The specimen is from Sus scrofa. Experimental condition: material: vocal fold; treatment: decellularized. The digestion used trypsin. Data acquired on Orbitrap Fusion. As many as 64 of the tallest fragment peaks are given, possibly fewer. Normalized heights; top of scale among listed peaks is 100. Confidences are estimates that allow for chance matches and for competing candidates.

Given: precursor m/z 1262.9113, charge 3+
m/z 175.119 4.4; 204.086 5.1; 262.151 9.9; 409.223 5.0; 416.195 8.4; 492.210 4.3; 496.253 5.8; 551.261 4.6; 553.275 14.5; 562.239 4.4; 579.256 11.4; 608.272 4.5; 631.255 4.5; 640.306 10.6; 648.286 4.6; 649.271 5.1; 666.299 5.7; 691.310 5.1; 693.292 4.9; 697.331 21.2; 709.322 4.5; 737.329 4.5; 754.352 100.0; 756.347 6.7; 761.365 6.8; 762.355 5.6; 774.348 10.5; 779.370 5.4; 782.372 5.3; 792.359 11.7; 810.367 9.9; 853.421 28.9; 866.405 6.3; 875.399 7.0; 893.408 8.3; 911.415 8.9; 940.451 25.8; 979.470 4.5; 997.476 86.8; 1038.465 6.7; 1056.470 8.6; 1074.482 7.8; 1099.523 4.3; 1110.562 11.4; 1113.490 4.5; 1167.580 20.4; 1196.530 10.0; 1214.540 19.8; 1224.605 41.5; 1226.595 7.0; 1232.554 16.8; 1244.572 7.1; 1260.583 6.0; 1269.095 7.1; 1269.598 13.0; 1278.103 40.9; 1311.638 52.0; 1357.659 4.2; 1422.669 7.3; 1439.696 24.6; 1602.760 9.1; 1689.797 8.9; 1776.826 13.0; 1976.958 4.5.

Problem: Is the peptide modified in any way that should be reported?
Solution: Negative.

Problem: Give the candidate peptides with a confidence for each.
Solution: TTSGYSGGVTYGTPGFNYSLSSYQSGGLGSVGGSGSFSR (99%)

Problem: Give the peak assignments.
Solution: y8 = 754.35 | y11 = 997.48 | y15 = 1311.64 | y14 = 1224.61 | y26²⁺ = 1278.10 | y9 = 853.42 | y10 = 940.45 | y16 = 1439.70 | y7 = 697.33 | y13 = 1167.58 | b13-H2O = 1214.54 | b13 = 1232.55 | y5 = 553.28 | y26-NH3²⁺ = 1269.60 | y19 = 1776.83 | b9-H2O = 792.36 | y12 = 1110.56 | internal PGFNY = 579.26 | y6 = 640.31 | y2 = 262.15 | b9 = 810.37 | y17 = 1602.76 | y18 = 1689.80 | b10 = 911.42 | b11-H2O = 1056.47 | internal PGFN = 416.20 | b10-H2O = 893.41 | b11 = 1074.48 | y16-NH3 = 1422.67 | y26-H2O²⁺ = 1269.10 | y4 = 496.25 | a9 = 782.37 | y3 = 409.22 | b8-H2O = 693.29 | y21 = 1976.96 | y11-H2O = 979.47 | y8-NH3 = 737.33 | b12-H2O = 1113.49 | y1 = 175.12 | b5-H2O = 492.21